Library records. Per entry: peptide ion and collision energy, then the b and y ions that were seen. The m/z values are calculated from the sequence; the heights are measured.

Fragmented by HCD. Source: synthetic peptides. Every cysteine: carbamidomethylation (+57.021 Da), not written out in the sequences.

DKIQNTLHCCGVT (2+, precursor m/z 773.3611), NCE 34
110.071,34.9 [imm H];120.066,11.6 [y1+];219.134,7.0 [y2+];244.129,100.0 [b2+];357.213,68.6 [b3+]
436.186,4.7 [y4+];475.756,14.0 [b8++];485.272,9.3 [b4+];555.772,14.0 [b9++];596.217,12.8 [y5+]
599.315,4.7 [b5+];635.787,12.8 [b10++];664.298,38.4 [b11++];713.832,11.6 [b12++];715.848,2.3 [y12++]
733.276,47.7 [y6+];813.446,9.3 [b7+];846.360,9.3 [y7+];947.407,7.0 [y8+];950.505,18.6 [b8+]
1061.450,15.1 [y9+];1110.536,7.0 [b9+];1189.509,9.3 [y10+];1302.593,9.3 [y11+];1327.588,3.5 [b11+]

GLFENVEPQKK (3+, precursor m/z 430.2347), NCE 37
147.113,10.0 [y1+];171.113,18.0 [b2+];250.663,3.0 [y4++];275.208,32.0 [y2+];318.181,2.0 [b3+]
364.719,2.0 [y6++];403.266,6.0 [y3+];421.740,2.0 [y7++];486.261,2.0 [y8++];500.319,100.0 [y4+]
629.362,13.0 [y5+];728.430,10.0 [y6+];842.473,18.0 [y7+];971.516,6.0 [y8+]

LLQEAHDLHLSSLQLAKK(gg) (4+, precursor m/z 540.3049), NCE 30
227.175,71.0 [b2+];261.156,39.0 [y1+];355.234,20.0 [b3+];389.251,40.0 [y2+];419.891,6.0 [b11+++]
448.902,9.0 [b12+++];460.288,64.0 [y3+];484.277,8.0 [b4+];529.275,75.0 [b9++];551.335,5.0 [y9++]
555.314,5.0 [b5+];573.372,87.0 [y4+];585.817,45.0 [b10++];601.995,6.0 [y15+++];629.333,37.0 [b11++]
644.681,50.0 [y16+++];672.849,96.0 [b12++];676.406,22.0 [y11++];682.376,100.0 [y17+++];692.373,10.0 [b6+]
701.430,40.0 [y5+];729.391,29.0 [b13++];733.920,5.0 [y12++];793.420,65.0 [b14++];802.449,6.0 [y13++]
807.400,34.0 [b7+];814.515,5.0 [y6+];837.968,9.0 [y14++];849.962,11.0 [b15++];885.481,6.0 [b16++]
902.489,12.0 [y15++];920.484,17.0 [b8+];966.518,7.0 [y16++];988.579,26.0 [y8+];1057.542,10.0 [b9+]